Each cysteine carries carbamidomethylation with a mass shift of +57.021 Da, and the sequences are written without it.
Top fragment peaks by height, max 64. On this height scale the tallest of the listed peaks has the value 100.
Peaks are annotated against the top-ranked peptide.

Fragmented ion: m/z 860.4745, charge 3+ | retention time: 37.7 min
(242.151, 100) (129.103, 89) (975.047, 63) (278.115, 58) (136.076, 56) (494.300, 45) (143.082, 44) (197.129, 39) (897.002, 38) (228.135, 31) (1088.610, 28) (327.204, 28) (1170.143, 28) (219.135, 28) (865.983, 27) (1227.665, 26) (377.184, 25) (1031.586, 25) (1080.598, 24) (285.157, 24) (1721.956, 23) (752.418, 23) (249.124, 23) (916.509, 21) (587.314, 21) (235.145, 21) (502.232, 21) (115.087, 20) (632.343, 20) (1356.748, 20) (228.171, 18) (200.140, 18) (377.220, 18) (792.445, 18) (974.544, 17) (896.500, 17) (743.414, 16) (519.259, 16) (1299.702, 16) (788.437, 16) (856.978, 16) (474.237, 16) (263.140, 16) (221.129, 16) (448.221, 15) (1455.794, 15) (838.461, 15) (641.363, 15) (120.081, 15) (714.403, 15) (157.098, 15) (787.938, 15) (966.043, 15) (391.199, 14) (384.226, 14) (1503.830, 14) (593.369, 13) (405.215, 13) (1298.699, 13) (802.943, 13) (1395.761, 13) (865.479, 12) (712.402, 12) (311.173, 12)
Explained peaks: {"b3": 242.151, "Imm-Y": 136.076, "y4": 494.300, "b2": 143.082, "int GVA": 228.135, "int PTK": 327.204, "y2": 219.135, "int VYN": 377.184, "y9": 1080.598, "int NLG": 285.157, "b5-NH3": 502.232, "a2": 115.087, "b6": 632.343, "a4": 377.220, "y18 2+": 974.544, "y16 2+": 896.500, "b5": 519.259, "b13": 1299.702, "b8": 788.437, "int AVYN": 448.221, "int PTKNTV": 641.363, "Imm-F": 120.081, "int YNL": 391.199, "int NLGV": 384.226, "y5": 593.369, "b4": 405.215}
ID: AAVYNLGVAPTKNTVKETEVKFTV
Certainty: highly likely, 90%
Not ruled out: none found
PTMs: none
Calculated monoisotopic mass: 2578.4007 Da
Mass error: +0.4 ppm
Bond coverage: 11 of 23
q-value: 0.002
Observed mass: 2578.402 Da

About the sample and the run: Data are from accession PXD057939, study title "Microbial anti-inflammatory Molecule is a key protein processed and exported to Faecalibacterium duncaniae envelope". The sample analysed here came from Faecalibacterium duncaniae. Sample conditions: strain: A2-165; medium: BHIS-GAC (brain heart infusion, yeast extract, glucose, acetate, cysteine); material: culture supernatant; extract: Oasis HLB solid-phase extraction, 10 kDa filtrate (peptides); time: 25 h (late stationary phase). The analysis was done without digesting the sample with a protease. Fragmentation was carried out by HCD, with Orbitrap Fusion Lumos as the instrument.